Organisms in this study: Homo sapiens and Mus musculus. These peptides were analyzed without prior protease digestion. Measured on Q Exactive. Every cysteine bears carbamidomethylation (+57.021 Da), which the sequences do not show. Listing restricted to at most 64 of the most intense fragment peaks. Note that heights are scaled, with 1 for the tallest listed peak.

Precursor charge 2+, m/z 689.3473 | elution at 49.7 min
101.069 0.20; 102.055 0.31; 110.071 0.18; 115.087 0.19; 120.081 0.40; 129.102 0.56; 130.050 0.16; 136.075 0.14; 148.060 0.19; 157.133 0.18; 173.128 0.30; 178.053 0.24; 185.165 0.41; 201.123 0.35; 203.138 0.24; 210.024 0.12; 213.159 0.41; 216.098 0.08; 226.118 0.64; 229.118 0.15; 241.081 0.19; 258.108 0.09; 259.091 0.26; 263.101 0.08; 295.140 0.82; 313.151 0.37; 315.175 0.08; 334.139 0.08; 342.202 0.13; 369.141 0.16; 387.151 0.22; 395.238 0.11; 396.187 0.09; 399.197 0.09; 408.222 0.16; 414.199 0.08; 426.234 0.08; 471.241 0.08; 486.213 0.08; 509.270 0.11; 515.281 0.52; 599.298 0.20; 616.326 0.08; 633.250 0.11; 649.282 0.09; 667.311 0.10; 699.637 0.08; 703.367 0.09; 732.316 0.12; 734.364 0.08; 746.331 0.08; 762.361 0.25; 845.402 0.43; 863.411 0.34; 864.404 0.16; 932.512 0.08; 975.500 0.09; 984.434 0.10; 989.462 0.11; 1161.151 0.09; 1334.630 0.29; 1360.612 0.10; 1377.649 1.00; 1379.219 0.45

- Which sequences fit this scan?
  IVEEQYTPQSLA, 99%

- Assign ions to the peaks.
    203.138 y2
  515.281 y5
  616.326 y6
  213.159 b2
  342.202 b3
  471.241 b4
  599.298 b5
  762.361 b6
  863.411 b7
  845.402 b7-H2O
  185.165 a2
  734.364 a6
  295.140 PQS-H2O internal
  313.151 PQS internal
  369.141 EEQ-H2O internal
  387.151 EEQ internal
  414.199 TPQS internal
  426.234 PQSL internal
  101.069 immonium Q
  102.055 immonium E
  136.075 immonium Y

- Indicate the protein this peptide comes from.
  Secretogranin-2 (SCG2, P13521, Homo sapiens), residues 185 to 196; the same sequence is also encoded elsewhere (other genes: 1).

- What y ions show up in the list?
  y2, y5 and y6.

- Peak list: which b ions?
  b2, b3, b4, b5, b6 and b7.